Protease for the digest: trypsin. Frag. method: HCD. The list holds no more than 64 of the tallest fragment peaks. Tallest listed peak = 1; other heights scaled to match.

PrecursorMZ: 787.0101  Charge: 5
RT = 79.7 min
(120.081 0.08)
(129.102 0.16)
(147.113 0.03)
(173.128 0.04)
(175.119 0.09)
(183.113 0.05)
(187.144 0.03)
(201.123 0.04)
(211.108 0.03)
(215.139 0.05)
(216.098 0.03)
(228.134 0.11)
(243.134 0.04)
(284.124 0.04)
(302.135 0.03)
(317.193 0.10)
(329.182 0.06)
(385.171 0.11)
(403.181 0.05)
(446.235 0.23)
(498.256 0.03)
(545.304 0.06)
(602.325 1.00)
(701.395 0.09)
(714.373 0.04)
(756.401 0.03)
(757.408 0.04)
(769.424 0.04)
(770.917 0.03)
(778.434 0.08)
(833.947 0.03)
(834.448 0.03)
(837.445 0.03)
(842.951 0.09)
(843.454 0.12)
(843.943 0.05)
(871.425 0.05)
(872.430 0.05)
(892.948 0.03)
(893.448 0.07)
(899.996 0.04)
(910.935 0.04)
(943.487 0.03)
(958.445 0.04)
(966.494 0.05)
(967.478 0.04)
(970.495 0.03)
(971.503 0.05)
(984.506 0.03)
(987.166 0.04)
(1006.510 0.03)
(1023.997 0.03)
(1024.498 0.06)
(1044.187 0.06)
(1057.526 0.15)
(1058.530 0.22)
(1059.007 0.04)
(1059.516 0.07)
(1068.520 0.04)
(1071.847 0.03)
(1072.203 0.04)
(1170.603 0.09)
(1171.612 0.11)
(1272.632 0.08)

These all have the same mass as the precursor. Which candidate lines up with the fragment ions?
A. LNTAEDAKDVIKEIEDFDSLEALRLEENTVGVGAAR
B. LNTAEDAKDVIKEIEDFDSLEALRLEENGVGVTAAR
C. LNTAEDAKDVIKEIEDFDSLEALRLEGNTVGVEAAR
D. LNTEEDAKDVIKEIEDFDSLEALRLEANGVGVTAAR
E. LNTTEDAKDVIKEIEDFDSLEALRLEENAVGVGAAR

C = LNTAEDAKDVIKEIEDFDSLEALRLEGNTVGVEAAR. Matching b and y ions: 14 for A, 14 for B, 16 for C, 5 for D and 5 for E.

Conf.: very high
Peak annotations: 120.081 -> imm F, 173.128 -> internal-SL-CO, 175.119 -> y1+, 183.113 -> internal-SL-H2O, 201.123 -> internal-SL, 211.108 -> b2-NH3+, 215.139 -> internal-EI-CO, 216.098 -> internal-NT, 228.134 -> b2+, 243.134 -> internal-EI, 284.124 -> internal-TAE-H2O, 302.135 -> internal-TAE, 317.193 -> y3+, 329.182 -> b3+, 446.235 -> y4+, 545.304 -> y5+, 602.325 -> y6+, 701.395 -> y7+, 714.373 -> b13++, 769.424 -> y15-H2O++, 770.917 -> b14++, 778.434 -> y15++, 833.947 -> y16-H2O++, 834.448 -> y16-H2O++ iso1, 842.951 -> y16++, 843.454 -> y16++ iso1, 892.948 -> b16++, 893.448 -> b16++ iso1, 958.445 -> b9+, 1023.997 -> b18++, 1024.498 -> b18++ iso1, 1059.007 -> b19-NH3++, 1059.516 -> b19-NH3++ iso1, 1170.603 -> b11+, 1171.612 -> b11+ iso1